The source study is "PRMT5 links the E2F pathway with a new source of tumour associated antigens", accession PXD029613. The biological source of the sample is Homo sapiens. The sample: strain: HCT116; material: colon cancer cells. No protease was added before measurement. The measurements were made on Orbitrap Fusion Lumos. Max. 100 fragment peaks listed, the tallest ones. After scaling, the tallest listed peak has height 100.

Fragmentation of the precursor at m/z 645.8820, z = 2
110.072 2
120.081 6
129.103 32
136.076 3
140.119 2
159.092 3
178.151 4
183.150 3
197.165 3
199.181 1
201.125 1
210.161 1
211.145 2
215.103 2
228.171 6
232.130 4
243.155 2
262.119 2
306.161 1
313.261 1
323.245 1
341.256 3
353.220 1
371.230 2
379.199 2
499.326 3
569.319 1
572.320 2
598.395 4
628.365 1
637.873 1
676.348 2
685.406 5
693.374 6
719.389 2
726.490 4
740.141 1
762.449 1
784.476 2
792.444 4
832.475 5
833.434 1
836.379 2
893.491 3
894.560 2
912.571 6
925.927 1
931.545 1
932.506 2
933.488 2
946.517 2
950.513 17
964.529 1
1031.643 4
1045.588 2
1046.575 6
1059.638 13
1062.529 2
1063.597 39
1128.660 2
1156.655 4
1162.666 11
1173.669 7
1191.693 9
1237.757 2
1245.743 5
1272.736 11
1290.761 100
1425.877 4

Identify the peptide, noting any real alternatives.
KVLGTVKWFNV, confident, 99%

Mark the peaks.
120.081 F immonium, 159.092 W immonium, 201.125 internal-TV, 210.161 b2-H2O, 211.145 b2-NH3, 215.103 y2-NH3, 228.171 b2, 232.130 y2, 262.119 internal-FN, 313.261 a3, 323.245 b3-H2O, 341.256 b3, 371.230 internal-VLGT, 379.199 y3, 499.326 b5, 598.395 b6, 676.348 y5-NH3, 693.374 y5, 726.490 b7, 792.444 y6, 893.491 y7, 894.560 b8-H2O, 912.571 b8, 932.506 y8-H2O, 933.488 y8-NH3, 950.513 y8, 1031.643 a9, 1045.588 y9-H2O, 1046.575 y9-NH3, 1059.638 b9, 1063.597 y9, 1156.655 b10-NH3, 1162.666 y10, 1290.761 precursor